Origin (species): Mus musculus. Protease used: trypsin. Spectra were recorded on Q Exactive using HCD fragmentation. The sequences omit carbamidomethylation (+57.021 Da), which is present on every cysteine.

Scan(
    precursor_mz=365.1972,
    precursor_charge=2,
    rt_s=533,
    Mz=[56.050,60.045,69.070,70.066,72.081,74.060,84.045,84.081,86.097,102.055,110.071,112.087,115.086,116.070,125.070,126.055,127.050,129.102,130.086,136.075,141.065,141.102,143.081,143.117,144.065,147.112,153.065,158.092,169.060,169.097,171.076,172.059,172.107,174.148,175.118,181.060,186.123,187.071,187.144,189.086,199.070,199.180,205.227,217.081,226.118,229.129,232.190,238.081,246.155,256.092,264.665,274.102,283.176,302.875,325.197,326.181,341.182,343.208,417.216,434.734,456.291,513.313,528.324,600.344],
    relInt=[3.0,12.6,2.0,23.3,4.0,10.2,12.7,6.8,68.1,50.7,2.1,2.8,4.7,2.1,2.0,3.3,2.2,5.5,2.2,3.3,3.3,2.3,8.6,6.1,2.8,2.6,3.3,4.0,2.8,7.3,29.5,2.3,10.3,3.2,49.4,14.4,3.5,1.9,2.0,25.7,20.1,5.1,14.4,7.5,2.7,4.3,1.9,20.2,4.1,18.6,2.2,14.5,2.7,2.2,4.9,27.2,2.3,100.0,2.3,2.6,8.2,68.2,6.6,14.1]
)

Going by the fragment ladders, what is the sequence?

The neutral mass calculated from the precursor m/z 365.1972 and charge 2+ is 728.380 Da.

Series: y; read from: C-terminus; start: water plus a proton (19.018):
y1 175.118: +156.100 = R
y2 246.155: +71.037 = A
y3 343.208: +97.053 = P
y4 456.291: +113.083 = L/I
y5 513.313: +57.022 = G
y6 600.344: +87.031 = S
From the last y ion up to MH+: 129.04 = E

Series: b; read from: N-terminus; start: a proton (1.007):
b2 217.081: +216.074 = a mass that would fit D + T, or E + S
b3 274.102: +57.021 = G

It matches ESGIPAR, which is 728.382 Da by calculation. The mass differences alone cannot distinguish L from I.

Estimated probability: 0.99
Annotated peaks: 175.118 -> y1, 246.155 -> y2, 343.208 -> y3, 456.291 -> y4, 513.313 -> y5, 600.344 -> y6, 217.081 -> b2, 274.102 -> b3, 158.092 -> y1-NH3, 229.129 -> y2-NH3, 325.197 -> y3-H2O, 326.181 -> y3-NH3, 199.070 -> b2-H2O, 256.092 -> b3-H2O, 102.055 -> a1, 189.086 -> a2, 141.102 -> int. PA-CO, 169.097 -> int. PA, 60.045 -> imm. S, 70.066 -> imm. P, 84.045 -> imm. E-H2O, 86.097 -> imm. L/I, 112.087 -> imm. R-NH3